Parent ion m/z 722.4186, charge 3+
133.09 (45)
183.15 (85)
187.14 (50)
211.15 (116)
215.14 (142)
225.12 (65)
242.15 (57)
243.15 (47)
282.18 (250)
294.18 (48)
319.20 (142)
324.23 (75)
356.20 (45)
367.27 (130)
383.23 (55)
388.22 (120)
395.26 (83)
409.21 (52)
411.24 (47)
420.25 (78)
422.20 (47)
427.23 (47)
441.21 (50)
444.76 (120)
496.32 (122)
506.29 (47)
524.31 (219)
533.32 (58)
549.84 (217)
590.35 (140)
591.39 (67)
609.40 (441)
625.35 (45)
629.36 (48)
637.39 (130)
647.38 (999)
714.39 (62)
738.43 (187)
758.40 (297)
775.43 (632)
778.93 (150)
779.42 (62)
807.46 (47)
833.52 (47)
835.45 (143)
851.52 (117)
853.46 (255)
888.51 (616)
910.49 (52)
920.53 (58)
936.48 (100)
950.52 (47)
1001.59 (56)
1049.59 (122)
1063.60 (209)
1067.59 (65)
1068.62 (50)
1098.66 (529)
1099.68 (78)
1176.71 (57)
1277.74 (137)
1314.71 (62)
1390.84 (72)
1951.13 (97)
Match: LTPLAIELSEPIIQGGLTTAK
Estimated probability: 99%
Precursor error: -0.7 ppm | Matched intensity: 75% | Measured neutral mass: 2164.234 Da
Annotation:
420.25: y4+
533.32: y5+
590.35: y6+
647.38: y7+
775.43: y8+
388.22: y8++
888.51: y9+
444.76: y9++
1001.59: y10+
1098.66: y11+
549.84: y11++
1314.71: y13+
778.93: y15++
1951.13: y19+
215.14: b2+
496.32: b5+
609.40: b6+
738.43: b7+
851.52: b8+
1067.59: b10+
1277.74: b12+
1390.84: b13+
629.36: y7-H2O+
758.40: y8-NH3+
294.18: b3-H2O+
591.39: b6-H2O+
833.52: b8-H2O+
920.53: b9-H2O+
1049.59: b10-H2O+
183.15: internal-PL-CO
211.15: internal-PL
242.15: internal-IQ
282.18: internal-PLA
324.23: internal-PII
356.20: internal-IQGG
524.31: internal-PLAIE

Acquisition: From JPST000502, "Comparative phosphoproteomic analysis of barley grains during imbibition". Recorded for this sample: organism: Hordeum vulgare; strain: Golden Promise; material: embryo; extract: phosphopeptide enrichment (HAMMOC, titania). The protease used was trypsin. Spectra were acquired on TripleTOF 5600.